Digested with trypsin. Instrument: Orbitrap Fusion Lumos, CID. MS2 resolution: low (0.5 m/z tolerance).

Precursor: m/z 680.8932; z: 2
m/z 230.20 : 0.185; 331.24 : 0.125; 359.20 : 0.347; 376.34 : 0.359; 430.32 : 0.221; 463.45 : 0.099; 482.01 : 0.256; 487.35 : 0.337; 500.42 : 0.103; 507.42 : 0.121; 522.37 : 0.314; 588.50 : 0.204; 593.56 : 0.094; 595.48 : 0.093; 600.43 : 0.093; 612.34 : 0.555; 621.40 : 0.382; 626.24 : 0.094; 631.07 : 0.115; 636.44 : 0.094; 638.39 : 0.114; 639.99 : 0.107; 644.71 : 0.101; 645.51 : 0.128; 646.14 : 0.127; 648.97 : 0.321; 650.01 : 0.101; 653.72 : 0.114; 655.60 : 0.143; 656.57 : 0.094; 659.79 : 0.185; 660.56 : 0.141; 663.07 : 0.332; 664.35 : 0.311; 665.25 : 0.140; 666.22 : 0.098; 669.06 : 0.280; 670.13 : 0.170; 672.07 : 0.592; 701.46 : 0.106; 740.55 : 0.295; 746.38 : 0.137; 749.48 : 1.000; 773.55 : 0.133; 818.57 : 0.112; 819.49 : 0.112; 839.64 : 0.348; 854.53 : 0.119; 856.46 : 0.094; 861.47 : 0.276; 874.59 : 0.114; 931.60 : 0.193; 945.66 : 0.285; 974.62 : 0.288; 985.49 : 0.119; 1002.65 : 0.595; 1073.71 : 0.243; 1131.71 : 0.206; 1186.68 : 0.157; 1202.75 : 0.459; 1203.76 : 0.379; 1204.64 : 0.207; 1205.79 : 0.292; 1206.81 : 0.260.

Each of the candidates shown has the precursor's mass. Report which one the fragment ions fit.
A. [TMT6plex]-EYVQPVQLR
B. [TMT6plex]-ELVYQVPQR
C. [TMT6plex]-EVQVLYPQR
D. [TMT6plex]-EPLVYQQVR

[TMT6plex]-EYVQPVQLR, option A. The counts of b and y ions that match are 11 for A, 3 for B, 3 for C and 3 for D.

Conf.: near certain, 99%
Peak annotations: {"612.34": "y5", "740.55": "y6", "839.64": "y7", "1002.65": "y8", "359.20": "b1", "522.37": "b2", "621.40": "b3", "749.48": "b4", "945.66": "b6", "1073.71": "b7", "1186.68": "b8", "595.48": "y5-NH3", "331.24": "a1", "818.57": "a5", "672.07": "parent-H2O(2+)"}